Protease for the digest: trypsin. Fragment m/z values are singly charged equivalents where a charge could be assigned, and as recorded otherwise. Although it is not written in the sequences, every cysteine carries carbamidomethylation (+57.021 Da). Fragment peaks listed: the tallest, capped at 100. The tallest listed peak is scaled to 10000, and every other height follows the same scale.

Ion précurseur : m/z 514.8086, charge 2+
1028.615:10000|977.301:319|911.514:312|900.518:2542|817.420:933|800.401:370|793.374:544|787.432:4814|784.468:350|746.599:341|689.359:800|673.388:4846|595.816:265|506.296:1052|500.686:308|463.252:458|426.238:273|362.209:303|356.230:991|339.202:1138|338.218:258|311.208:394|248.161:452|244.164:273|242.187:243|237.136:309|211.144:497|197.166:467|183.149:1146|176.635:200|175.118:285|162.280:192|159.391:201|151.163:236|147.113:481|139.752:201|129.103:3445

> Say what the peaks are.
147.11 [y1 +K]; 248.16 [y2 +T]; 463.25 [y4 +TN]; 673.39 [y6 +PL]; 787.43 [y7 +N]; 900.52 [y8 +L]; 242.19 [b2 +KL]; 356.23 [b3 +N]; 129.10 [y1-H2O]; 338.22 [b3-H2O]; 339.20 [b3-NH3]; 506.30 [p-NH3++]; 1028.62 [p]; 183.15 [int(PL-CO)]; 211.14 [int(PL)]; 426.24 [int(NPLT)]

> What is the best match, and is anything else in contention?
KLNPLTNTK
Reliability: 99%

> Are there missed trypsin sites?
1, C-terminal to K1.

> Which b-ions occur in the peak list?
b2 and b3.

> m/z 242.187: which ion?
At m/z 242.187: b2, corresponding to the first 2 residues (KL), charge 1+.